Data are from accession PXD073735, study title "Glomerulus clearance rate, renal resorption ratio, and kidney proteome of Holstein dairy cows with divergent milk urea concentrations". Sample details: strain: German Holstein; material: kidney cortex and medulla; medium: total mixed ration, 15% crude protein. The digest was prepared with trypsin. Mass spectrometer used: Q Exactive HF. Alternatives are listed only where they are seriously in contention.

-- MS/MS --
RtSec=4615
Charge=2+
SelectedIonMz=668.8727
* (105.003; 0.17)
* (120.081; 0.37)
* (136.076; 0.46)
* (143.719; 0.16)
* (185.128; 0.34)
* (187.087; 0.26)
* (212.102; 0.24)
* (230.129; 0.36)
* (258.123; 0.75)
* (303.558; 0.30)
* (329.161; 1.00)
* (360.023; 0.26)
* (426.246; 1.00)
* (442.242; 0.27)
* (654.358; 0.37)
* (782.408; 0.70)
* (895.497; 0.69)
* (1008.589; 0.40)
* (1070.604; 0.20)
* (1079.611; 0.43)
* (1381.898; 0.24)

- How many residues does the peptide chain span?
  12 residues.

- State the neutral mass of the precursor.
  (m/z − 1.00728) × 2 = 1335.731 Da.

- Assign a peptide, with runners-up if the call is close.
  AWALLQLDGPPR
Match confidence: very high

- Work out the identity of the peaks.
  185.128 internal AL, 230.129 a(2), 258.123 b(2), 329.161 b(3), 426.246 y(4), 442.242 b(4), 654.358 y(6), 782.408 y(7), 895.497 y(8), 1008.589 y(9), 1079.611 y(10)

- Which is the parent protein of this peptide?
  RIPOR family member 3 (RIPOR3, A0A3Q1LU26), residues 827 to 838.

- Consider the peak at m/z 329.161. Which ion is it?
  m/z 329.161, ion b(3), the first 3 residues (AWA), charge 1+.

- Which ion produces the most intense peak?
  m/z 426.246 represents y(4), namely the last 4 residues (GPPR), charge 1+.

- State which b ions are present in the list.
  b2, b3 and b4.